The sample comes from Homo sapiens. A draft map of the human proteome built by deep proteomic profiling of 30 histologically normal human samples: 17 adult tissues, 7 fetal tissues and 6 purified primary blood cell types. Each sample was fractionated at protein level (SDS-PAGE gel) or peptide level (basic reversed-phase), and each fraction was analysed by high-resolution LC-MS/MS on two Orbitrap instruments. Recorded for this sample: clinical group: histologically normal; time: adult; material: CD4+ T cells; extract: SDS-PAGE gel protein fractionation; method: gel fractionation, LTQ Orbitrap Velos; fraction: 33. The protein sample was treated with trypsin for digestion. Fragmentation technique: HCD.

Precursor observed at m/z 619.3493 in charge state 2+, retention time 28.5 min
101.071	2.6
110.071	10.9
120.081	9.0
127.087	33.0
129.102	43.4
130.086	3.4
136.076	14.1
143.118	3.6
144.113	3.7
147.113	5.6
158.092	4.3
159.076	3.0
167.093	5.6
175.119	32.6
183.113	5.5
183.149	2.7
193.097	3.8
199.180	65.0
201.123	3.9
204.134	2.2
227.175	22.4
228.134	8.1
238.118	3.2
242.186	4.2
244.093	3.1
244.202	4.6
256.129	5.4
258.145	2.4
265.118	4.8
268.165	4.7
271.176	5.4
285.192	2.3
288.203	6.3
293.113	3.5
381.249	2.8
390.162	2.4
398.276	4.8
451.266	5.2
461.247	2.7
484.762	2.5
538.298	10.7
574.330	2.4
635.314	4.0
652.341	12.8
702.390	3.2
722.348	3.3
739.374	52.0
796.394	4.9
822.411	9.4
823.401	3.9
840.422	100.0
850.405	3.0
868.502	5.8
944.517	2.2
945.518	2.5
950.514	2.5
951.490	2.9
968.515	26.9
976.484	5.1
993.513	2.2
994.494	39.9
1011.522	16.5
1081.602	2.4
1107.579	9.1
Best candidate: [Carbamyl]-LLKTSNSYLR (99%)
Formula: C54H92N16O17; Calculated mass: 1236.6826 Da; Error: +1.1 ppm; Intensity explained: 52%; Backbone bonds with an ion: 9 of 9; Taxon: Homo sapiens; Neutral mass: 1236.684 Da; Order not fixed by the main ion series: none
Marked peaks: y1+ 175.119, y2+ 288.203, y3+ 451.266, y4+ 538.298, y5+ 652.341, y6+ 739.374, y7+ 840.422, y8+ 968.515, y8++ 484.762, y9+ 1081.602, b3+ 398.276, y1-NH3+ 158.092, y2-NH3+ 271.176, y5-NH3+ 635.314, y6-NH3+ 722.348, y7-H2O+ 822.411, y7-NH3+ 823.401, y8-H2O+ 950.514, y8-NH3+ 951.490, b3-NH3+ 381.249, a1+ 129.102, a2+ 242.186, int. TSNS 390.162, immonium Y 136.076